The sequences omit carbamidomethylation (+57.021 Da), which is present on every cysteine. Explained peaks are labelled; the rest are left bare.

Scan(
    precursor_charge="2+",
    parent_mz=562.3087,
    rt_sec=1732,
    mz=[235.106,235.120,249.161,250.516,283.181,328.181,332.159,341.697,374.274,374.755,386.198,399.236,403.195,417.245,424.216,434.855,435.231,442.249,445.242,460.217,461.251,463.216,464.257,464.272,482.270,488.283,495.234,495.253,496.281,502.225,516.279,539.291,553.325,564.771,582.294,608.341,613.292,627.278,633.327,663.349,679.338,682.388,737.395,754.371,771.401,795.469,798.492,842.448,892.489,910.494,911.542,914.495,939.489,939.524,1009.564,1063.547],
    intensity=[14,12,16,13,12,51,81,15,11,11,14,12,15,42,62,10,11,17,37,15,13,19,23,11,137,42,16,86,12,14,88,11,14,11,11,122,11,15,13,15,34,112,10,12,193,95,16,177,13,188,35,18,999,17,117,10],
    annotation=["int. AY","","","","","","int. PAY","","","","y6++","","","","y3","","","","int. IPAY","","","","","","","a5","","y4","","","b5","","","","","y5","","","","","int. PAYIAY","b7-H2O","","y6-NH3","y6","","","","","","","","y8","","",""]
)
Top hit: AIPAYIAYNK
Estimated probability: 99%
Also possible: none in contention
Modified residues: none
Precursor mass error: -4.0 ppm
Cleavages seen: 5 of 9
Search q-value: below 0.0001
Protein: TolQ protein (tolQ, A0A0H3CBC4)
Protein positions: 192-201
Stretches of unproven order: A1-I2, P3-A4, Y8-K10

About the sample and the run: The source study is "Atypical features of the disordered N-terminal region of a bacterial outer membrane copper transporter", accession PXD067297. Sampled organism(s): Caulobacter vibrioides NA1000. Sample conditions: strain: NA1000; medium: PYE. The peptides come from proteins digested with trypsin. The instrument used was timsTOF Pro.